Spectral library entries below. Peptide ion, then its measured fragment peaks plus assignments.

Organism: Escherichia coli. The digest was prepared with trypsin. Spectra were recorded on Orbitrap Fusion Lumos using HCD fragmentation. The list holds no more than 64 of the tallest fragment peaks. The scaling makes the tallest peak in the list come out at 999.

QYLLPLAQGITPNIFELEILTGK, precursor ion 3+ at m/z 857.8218
175.119	140	?
178.284	80	?
178.289	999	?
200.103	69	internal-AQ
204.135	94	y2
212.103	160	internal-PN
228.135	62	internal-NI
244.093	74	?
292.130	71	b2
305.182	164	y3
325.188	76	internal-PNI
359.241	146	?
388.187	104	b3-NH3
400.240	56	?
405.214	146	b3
410.241	136	internal-PLAQ
418.267	144	y4
467.262	56	internal-PLAQG
474.268	199	?
483.774	77	?
492.780	276	?
500.288	86	b4-H2O
501.272	101	b4-NH3
518.298	198	b4
549.322	80	?
552.352	76	?
580.348	56	internal-PLAQGI
590.840	183	?
599.846	273	?
601.299	76	internal-PNIFE
660.394	99	y6
681.393	183	?
687.388	653	y12++
728.437	170	b6
737.913	359	y13++
753.435	56	?
758.369	76	?
773.477	136	y7
794.470	58	?
799.472	116	b7
827.913	73	?
830.403	57	?
851.816	66	p-H2O+++
886.992	61	y16++
902.521	140	y8
908.231	58	?
927.531	192	b8
939.455	72	?
956.510	60	?
984.552	345	b9
1005.572	80	?
1019.068	63	y19-NH3++
1024.180	78	?
1027.583	160	y19++
1028.081	265	y19++ isotope
1049.590	366	y9
1097.635	169	b10
1163.673	68	?
1198.683	279	b11
1213.563	85	?
1219.626	57	?
1373.768	997	y12
1474.816	564	y13
1644.928	110	y15
Probability correct: 99%

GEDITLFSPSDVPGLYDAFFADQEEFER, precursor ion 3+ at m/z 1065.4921
175.119	139	y1
178.289	371	?
268.166	68	internal-PGL
300.120	82	internal-PSD
302.099	116	b3
304.162	118	y2
387.188	78	a4
399.189	76	internal-PSDV
415.184	75	b4
451.231	205	y3
486.221	90	?
498.221	85	b5-H2O
516.232	113	b5
546.257	233	internal-PGLYD
580.274	129	y4
585.759	113	y9++
611.305	125	b6-H2O
617.295	86	internal-PGLYDA
629.316	194	b6
645.290	71	?
659.795	93	?
663.300	70	?
709.318	211	y5
736.370	62	?
748.391	90	a7
758.375	217	b7-H2O
776.385	485	b7
833.857	73	y13++
837.376	251	y6
845.406	164	b8-H2O
847.420	71	?
863.418	316	b8
911.437	81	?
939.447	130	?
944.438	62	?
948.468	80	?
952.404	695	y7
958.432	80	y16-H2O++
967.437	700	y16++
1012.981	86	?
1016.973	63	y17++
1023.441	999	y8
1031.471	150	?
1054.019	87	?
1086.516	74	?
1102.508	154	?
1112.565	73	?
1160.620	60	?
1162.539	69	b11
1166.527	451	y20++
1170.510	885	y9
1210.044	471	y21++
1243.589	140	b12-H2O
1249.577	116	?
1261.599	548	b12
1283.578	102	y22++
1317.579	419	y10
1340.624	62	?
1388.617	185	y11
1503.644	219	y12
1528.757	129	b15
1666.708	162	y13
1877.886	67	b18
1933.867	211	y16
Probability correct: 99%

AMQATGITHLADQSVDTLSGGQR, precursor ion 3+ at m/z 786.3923
175.090	209	a2
175.119	213	y1
178.286	805	?
178.291	324	?
203.086	106	b2
207.113	151	?
316.163	231	?
331.145	123	b3
366.145	143	?
417.222	329	y4
458.192	478	?
463.257	108	?
490.163	131	?
504.254	638	y5
571.347	214	?
588.297	122	?
599.354	157	?
603.319	168	?
617.339	170	y6
704.341	271	b14-H2O++
713.346	288	b14++
718.386	256	y7
742.683	307	?
753.876	393	b15-H2O++
756.018	221	?
764.588	155	?
766.351	119	?
774.718	283	?
777.404	199	?
780.050	323	?
780.387	673	p-H2O+++
792.393	106	y15++
820.396	124	b16++
833.414	999	y8
837.944	183	?
842.920	162	y16++
870.919	181	b17++
893.933	119	?
918.457	154	b18-H2O++
927.461	229	b18++
927.970	384	y18++
932.481	240	y9
938.450	103	?
959.444	117	?
970.976	187	b19++
971.479	246	b19++ isotope
978.496	376	y19++
986.476	186	?
1001.548	127	?
1014.016	448	y20++
1019.515	180	y10
1024.018	155	?
1032.477	107	?
1032.982	168	?
1037.574	129	?
1060.537	150	?
1062.010	119	?
1069.527	198	y21-NH3++
1078.045	293	y21++
1095.567	116	b11
1105.035	145	?
1210.586	141	b12
1333.638	122	y13
1334.782	150	?
Probability correct: 99%